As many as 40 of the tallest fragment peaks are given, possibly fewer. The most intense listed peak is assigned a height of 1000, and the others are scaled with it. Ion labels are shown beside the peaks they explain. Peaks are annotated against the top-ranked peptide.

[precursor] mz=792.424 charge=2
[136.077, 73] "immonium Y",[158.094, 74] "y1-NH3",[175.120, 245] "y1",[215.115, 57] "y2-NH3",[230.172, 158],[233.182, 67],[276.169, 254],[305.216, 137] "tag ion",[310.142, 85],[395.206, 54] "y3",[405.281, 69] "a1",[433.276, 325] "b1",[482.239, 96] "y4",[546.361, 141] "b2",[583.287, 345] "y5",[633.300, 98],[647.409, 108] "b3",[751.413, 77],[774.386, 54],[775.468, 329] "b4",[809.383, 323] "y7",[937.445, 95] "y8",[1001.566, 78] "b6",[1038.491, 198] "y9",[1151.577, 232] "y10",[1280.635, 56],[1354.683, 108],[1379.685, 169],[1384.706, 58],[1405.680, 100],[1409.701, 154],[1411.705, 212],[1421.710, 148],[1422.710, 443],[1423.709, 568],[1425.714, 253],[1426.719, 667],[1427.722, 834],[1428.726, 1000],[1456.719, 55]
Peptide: [TMTpro]-QLTQPETSYGR - 99%
Modified residues: a TMTpro tag on the N-terminus; Bond coverage: 8 of 10; From protein: Drebrin-like protein (Dbnl, Q62418); Measured neutral mass: 1582.833 Da; Order not shown by the fragments: P5-E6, Y9-G10

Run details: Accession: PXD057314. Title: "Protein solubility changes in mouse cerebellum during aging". Taxon: Mus musculus. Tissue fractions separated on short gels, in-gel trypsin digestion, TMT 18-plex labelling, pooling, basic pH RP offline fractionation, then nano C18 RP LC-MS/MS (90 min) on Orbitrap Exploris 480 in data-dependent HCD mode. The peptides come from proteins digested with trypsin. Setup: Orbitrap Exploris 480, HCD.